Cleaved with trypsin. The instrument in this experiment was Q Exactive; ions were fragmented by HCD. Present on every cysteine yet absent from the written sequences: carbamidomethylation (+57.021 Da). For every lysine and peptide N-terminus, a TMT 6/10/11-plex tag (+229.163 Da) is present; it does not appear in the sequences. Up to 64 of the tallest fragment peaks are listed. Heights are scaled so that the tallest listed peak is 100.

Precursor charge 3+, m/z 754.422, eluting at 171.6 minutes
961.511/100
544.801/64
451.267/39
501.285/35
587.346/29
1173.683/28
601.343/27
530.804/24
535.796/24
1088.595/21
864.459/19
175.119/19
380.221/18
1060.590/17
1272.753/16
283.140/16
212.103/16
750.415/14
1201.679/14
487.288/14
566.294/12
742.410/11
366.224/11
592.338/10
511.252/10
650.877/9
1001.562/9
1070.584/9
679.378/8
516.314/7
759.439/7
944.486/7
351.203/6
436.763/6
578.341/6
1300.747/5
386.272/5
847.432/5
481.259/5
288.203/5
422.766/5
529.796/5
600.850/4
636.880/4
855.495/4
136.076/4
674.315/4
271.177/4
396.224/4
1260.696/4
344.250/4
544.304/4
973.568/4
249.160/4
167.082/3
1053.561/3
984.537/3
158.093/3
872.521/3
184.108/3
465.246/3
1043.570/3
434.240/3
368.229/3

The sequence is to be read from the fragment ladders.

The precursor at m/z 754.422, charge 3+, has a neutral mass of 2260.244 Da.

y series, C-terminal residue first, counted from water plus a proton (19.018):
y1 175.119: +156.101 = R
y2 288.203: +113.084 = L/I
y3 451.267: +163.064 = Y
y4 566.294: +115.027 = D
y5 679.378: +113.084 = L/I
y6 750.415: +71.037 = A
y7 864.459: +114.044 = N
y8 961.511: +97.052 = P
y? 1260.696: +299.185 = residues not identified by this step
How far from the last y ion to MH+? 1000.56 = residues not identified by this step

b fragments, read from the N-terminus, starting with one proton (1.007):
b1 386.272: +385.265 = R with the terminal +229.16
b? 759.439: +373.167 = residues not identified by this step
b? 872.521: +113.082 = L/I
b? 1001.562: +129.041 = E
b? 1088.595: +87.033 = S
b? 1201.679: +113.084 = L/I
b? 1300.747: +99.068 = V

From these steps alone: R<373.167>LESLVPNALDYLR. Leu and Ile weigh the same, so both are written L.

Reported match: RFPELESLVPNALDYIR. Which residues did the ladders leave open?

373.167 = FPE (calculated 373.164)
Total: 2260.242 Da calculated, 2260.244 Da from the precursor.

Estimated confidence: very strong
Peak assignments:
175.119: y1 +R
288.203: y2 +I
451.267: y3 +Y
566.294: y4 +D
679.378: y5 +L
750.415: y6 +A
864.459: y7 +N
961.511: y8 +P
481.259: y8++
1260.696: y11 +SLV
386.272: b1 +R
759.439: b4 +FPE
380.221: b4++
872.521: b5 +L
436.763: b5++
1001.562: b6 +E
501.285: b6++
1088.595: b7 +S
544.801: b7++
1201.679: b8 +L
601.343: b8++
1300.747: b9 +V
650.877: b9++
158.093: y1-NH3
271.177: y2-NH3
434.240: y3-NH3
847.432: y7-NH3
944.486: y8-NH3
516.314: b2-NH3
742.410: b4-NH3
855.495: b5-NH3
984.537: b6-NH3
1070.584: b7-H2O
535.796: b7-H2O++
592.338: b8-H2O++
973.568: a6
1173.683: a8
1272.753: a9
184.108: int(PN-CO)
212.103: int(PN)
283.140: int(PNA)
396.224: int(PNAL)
511.252: int(PNALD)
674.315: int(PNALDY)
136.076: imm. Y